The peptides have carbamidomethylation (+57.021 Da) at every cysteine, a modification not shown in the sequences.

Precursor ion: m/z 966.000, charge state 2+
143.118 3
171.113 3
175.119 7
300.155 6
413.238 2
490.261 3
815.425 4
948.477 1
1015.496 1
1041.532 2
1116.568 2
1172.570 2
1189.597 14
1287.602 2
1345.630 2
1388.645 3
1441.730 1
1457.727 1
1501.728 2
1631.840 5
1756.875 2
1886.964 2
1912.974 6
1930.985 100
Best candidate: GIEILTDMSRPVELSDR, probability 0.90
PTMs: none; Molecular formula: C81H139N23O29S; Calculated monoisotopic mass: 1929.9830 Da; Explained intensity: 92%; Bond coverage: 7 of 16; Observed mass: 1929.985 Da
Peak identities: y1 +R = 175.12, y4 +LSD = 490.26, y7 +PVE = 815.43, y10 +MSR = 1189.60, y14 = 1631.84, b2 +GI = 171.11, b3 +E = 300.16, b4 +I = 413.24, b10 = 1116.57, b13 +PVE = 1441.73, b16 +LSD = 1756.88, y9-NH3 = 1041.53, y10-NH3 = 1172.57, y11-NH3 = 1287.60, y12-NH3 = 1388.65, y13-NH3 = 1501.73, a2 = 143.12, p = 1930.99

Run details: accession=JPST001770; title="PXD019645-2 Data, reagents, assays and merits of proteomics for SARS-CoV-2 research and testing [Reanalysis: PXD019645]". Protease for the digest: trypsin. Acquisition instrument: Orbitrap Fusion Lumos.